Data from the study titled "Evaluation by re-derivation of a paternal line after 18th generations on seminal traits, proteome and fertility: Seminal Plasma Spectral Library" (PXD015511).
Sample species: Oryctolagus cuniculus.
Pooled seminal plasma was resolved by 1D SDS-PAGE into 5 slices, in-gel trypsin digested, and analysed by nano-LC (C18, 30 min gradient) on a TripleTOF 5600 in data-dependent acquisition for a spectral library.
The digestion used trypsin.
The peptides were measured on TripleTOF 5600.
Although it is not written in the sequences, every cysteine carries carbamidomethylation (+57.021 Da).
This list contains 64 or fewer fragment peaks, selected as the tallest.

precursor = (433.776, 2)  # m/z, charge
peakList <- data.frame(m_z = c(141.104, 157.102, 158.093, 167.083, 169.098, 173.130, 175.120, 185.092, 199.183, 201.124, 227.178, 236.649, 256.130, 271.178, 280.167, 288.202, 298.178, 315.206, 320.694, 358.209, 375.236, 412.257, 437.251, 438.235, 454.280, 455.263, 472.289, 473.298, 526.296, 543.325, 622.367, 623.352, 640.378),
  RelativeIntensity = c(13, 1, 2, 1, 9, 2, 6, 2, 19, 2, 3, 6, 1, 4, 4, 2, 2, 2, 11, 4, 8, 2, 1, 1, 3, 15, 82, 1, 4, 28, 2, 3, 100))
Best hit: LIPAPSLR
Confidence: 99%
Alternatives: none
PTMs: none
Share of listed intensity explained: 97%
Bonds covered: 6 of 7
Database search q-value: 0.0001
Precursor neutral mass: 865.537 Da
Stretches of unproven order: none
Explained peaks: 640.378 -> y(6), 472.289 -> y(4), 543.325 -> y(5), 199.183 -> a(2), 455.263 -> y(4)-NH3, 141.104 -> int PA-CO, 320.694 -> y(6) 2+, 169.098 -> int PA, 375.236 -> y(3), 236.649 -> y(4) 2+, 175.120 -> y(1), 271.178 -> y(2)-NH3, 526.296 -> y(5)-NH3, 358.209 -> y(3)-NH3, 280.167 -> int PSL-H2O, 623.352 -> y(6)-NH3, 454.280 -> y(4)-H2O, 227.178 -> b(2), 185.092 -> int PS, 288.202 -> y(2), 298.178 -> int PSL, 622.367 -> y(6)-H2O, 201.124 -> int SL, 173.130 -> int SL-CO, 158.093 -> y(1)-NH3, 256.130 -> int APS, 167.083 -> int PS-H2O